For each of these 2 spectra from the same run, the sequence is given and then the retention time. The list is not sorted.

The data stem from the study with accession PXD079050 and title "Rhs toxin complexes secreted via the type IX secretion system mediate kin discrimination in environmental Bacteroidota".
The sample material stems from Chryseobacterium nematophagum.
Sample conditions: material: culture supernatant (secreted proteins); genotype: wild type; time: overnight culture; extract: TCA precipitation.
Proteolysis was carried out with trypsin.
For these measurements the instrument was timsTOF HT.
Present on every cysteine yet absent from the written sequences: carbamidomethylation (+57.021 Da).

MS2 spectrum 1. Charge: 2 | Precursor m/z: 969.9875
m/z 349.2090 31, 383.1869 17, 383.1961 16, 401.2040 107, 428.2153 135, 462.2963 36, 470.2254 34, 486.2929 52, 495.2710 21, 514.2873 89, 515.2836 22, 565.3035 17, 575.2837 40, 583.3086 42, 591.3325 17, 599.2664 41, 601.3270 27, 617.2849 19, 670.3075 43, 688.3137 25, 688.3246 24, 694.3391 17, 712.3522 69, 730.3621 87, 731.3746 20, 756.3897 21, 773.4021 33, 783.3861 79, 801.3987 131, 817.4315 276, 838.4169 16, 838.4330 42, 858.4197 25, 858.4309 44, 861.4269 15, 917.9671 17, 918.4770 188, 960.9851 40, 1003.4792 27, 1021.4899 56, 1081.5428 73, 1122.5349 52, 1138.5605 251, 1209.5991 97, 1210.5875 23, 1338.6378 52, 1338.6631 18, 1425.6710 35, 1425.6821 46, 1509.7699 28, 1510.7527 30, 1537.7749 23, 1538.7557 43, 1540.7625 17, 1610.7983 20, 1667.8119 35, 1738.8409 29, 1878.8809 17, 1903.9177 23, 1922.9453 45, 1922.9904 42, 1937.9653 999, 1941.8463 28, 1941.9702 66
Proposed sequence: LSAELSQ[Deamidated]AGYTPEELTTK (confidence 0.99)
Marked peaks: y3 (349.21); y4 (462.30); y5 (591.33); y7 (817.43); y8 (918.48); y9 (1081.54); y10 (1138.56); y11 (1209.60); y12 (1338.64); y13 (1425.67); y14 (1538.76); y15 (1667.81); y16 (1738.84); b4 (401.20); b5 (514.29); b6 (601.33); b7 (730.36); b8 (801.40); b9 (858.42); b10 (1021.49); b11 (1122.53); b4-H2O (383.20); b6-H2O (583.31); b7-H2O (712.35); b8-H2O (783.39); b10-H2O (1003.48); a5 (486.29); a8 (773.40); prec-H2O++ (960.99)
Elution time: 40.6 minutes

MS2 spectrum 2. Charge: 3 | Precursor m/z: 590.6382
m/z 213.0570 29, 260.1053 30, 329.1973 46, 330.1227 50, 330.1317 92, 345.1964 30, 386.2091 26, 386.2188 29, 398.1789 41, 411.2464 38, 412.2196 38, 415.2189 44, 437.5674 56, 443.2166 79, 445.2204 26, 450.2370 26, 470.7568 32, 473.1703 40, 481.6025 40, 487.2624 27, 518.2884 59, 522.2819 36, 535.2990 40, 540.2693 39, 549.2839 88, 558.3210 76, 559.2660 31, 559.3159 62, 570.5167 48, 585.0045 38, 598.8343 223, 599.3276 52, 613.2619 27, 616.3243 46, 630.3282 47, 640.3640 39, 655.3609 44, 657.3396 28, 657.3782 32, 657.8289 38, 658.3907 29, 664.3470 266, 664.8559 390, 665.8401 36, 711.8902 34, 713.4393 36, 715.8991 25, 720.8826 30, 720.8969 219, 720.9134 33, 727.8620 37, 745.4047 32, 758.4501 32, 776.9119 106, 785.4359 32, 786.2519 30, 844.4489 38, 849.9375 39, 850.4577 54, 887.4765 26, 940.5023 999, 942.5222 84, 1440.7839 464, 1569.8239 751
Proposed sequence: AEELMGAKPGEVFVHR (confidence 0.99)
Marked peaks: y3 (411.25); y4 (558.32); y5 (657.38); y5++ (329.20); y8 (940.50); y8++ (470.76); y11++ (598.83); y12++ (664.35); y13 (1440.78); y13++ (720.90); y14 (1569.82); y15++ (849.94); b3 (330.13); b4 (443.22); y5-NH3 (640.36); y13-H2O++ (711.89); y14-NH3++ (776.91); b6-H2O (613.26); a4 (415.22); int(MGA) (260.11); int(KPGE) (412.22)
Elution time: 35.8 minutes